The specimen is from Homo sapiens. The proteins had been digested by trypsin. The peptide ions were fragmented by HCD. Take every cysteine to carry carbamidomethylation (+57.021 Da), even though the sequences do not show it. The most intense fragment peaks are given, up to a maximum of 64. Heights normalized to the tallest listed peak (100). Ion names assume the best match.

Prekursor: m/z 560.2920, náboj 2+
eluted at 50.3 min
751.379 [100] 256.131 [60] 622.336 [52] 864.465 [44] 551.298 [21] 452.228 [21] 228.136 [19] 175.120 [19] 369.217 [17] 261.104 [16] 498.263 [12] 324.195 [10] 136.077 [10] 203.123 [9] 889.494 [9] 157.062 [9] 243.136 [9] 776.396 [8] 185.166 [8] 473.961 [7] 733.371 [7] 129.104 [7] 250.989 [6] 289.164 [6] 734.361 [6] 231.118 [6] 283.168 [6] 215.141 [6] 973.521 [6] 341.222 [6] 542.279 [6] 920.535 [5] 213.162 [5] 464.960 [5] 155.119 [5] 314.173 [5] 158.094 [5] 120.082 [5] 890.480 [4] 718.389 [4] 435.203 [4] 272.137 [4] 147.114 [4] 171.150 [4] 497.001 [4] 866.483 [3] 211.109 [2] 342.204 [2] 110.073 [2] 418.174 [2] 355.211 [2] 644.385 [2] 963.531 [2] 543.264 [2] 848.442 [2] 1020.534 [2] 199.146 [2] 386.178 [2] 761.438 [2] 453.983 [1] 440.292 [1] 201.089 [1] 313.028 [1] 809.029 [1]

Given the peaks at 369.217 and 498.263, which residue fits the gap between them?
The spacing of 129.046 matches glutamate (E), whose residue mass is 129.043.

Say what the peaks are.
| m/z | ion |
|---|---|
| 136.077 | immonium Y |
| 157.062 | b(1) |
| 158.094 | y(1)-NH3 |
| 175.120 | y(1) |
| 185.166 | internal VI-CO |
| 201.089 | internal EA |
| 213.162 | internal VI |
| 215.141 | internal IE-CO |
| 228.136 | a(2) |
| 243.136 | internal IE |
| 256.131 | b(2) |
| 272.137 | y(2)-NH3 |
| 289.164 | y(2) |
| 314.173 | internal IEA |
| 324.195 | internal VIE-H2O |
| 341.222 | a(3) |
| 342.204 | internal VIE |
| 369.217 | b(3) |
| 435.203 | y(3)-NH3 |
| 452.228 | y(3) |
| 498.263 | b(4) |
| 551.298 | y(4) |
| 622.336 | y(5) |
| 733.371 | y(6)-H2O |
| 751.379 | y(6) |
| 864.465 | y(7) |
| 963.531 | y(8) |

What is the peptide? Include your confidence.
[Acetyl]-NVIEAVYNR
Match confidence: very likely
Other contenders: n/a

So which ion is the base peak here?
m/z 751.379: y(6), the last 6 residues (EAVYNR), charge 1+.

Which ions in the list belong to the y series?
y1, y2, y3, y4, y5, y6, y7 and y8.

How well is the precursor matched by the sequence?
The error is -2.3 ppm, given a calculated m/z of 560.2933.

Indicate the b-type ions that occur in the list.
b1, b2, b3 and b4.